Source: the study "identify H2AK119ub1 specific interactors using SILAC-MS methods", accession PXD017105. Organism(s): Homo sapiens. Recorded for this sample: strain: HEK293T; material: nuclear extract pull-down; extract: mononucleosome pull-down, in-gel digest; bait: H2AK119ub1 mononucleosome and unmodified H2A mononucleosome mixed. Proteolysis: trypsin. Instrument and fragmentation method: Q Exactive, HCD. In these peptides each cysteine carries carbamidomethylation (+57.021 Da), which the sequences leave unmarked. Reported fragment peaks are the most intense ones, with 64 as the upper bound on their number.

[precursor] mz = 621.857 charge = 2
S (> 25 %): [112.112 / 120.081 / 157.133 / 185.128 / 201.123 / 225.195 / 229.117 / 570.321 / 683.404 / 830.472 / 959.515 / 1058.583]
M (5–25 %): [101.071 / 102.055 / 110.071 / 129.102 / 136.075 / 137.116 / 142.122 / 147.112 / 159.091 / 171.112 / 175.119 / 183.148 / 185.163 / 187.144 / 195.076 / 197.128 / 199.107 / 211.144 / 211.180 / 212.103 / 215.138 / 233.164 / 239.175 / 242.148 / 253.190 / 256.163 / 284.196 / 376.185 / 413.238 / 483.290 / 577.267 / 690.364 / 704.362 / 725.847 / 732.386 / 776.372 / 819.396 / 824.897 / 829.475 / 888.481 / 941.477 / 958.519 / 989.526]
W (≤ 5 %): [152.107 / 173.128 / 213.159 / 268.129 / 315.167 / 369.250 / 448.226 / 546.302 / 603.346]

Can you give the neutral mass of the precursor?
1241.699 Da, obtained as 2 × (m/z − 1.00728).

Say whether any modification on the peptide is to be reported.
Modified: yes (a heavy SILAC label on R11).

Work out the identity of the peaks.
102.055 immonium E, 120.081 immonium F, 157.133 a2, 173.128 internal LS-CO, 185.128 b2, 185.163 internal IV-CO, 201.123 internal LS, 213.159 internal IV, 229.117 internal VE, 256.163 y2, 284.196 b3, 315.167 internal LSN, 369.250 y3, 376.185 internal VEF, 413.238 b4, 483.290 y4, 570.321 y5, 683.404 y6, 830.472 y7, 959.515 y8, 1058.583 b10

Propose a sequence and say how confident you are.
AIVEFLSNLAR(+10.01) [99%]

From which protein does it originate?
Chromatin assembly factor 1 subunit B (CHAF1B, Q13112), residues 54 to 64.

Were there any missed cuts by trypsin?
There are none.

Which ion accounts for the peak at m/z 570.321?
m/z 570.321 is assigned as y5, that is, the last 5 residues (SNLAR), charge 1+.

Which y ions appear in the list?
y2, y3, y4, y5, y6, y7 and y8.